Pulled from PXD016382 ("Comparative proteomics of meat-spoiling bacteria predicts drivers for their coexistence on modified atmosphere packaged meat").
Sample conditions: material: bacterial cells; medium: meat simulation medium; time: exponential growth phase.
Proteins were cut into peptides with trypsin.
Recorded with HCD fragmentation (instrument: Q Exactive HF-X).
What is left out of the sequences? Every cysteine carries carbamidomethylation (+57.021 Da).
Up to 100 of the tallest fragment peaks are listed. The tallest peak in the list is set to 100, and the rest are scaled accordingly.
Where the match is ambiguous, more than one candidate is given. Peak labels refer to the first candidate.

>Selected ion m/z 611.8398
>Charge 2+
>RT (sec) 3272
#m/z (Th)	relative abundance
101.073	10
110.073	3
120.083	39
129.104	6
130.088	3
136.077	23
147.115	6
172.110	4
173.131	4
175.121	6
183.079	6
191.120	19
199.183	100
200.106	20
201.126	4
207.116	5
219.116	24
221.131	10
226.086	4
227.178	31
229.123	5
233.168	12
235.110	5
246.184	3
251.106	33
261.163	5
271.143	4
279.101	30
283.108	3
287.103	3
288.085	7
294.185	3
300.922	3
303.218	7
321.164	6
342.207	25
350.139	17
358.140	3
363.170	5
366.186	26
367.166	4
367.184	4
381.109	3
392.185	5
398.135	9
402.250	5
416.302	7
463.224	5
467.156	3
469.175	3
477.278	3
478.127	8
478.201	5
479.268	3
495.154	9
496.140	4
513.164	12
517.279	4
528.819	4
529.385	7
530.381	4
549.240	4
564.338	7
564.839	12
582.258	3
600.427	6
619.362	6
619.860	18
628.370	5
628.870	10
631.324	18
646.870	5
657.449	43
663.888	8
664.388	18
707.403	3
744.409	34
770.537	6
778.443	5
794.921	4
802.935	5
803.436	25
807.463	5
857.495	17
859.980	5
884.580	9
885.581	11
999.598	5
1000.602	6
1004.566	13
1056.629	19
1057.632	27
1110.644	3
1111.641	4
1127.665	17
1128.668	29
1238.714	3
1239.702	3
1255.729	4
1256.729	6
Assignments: 175.121 = y1+ +R, 402.250 = y3+ +VQ, 517.279 = y4+ +D, 631.324 = y5+ +N, 744.409 = y6+ +I, 857.495 = y7+ +I, 1004.566 = y8+ +F, 219.116 = b2+ +AF, 366.186 = b3+ +F, 479.268 = b4+ +I, 191.120 = a2+, 101.073 = imm(Q), 120.083 = imm(F)
Sequences that fit:
- AFFIINDVQR (99%)
Modifications: none
Molecular formula: C57H87N15O15
Calculated mass: 1221.6506 Da
Mass error: +11.8 ppm
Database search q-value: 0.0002
Organism: Carnobacterium maltaromaticum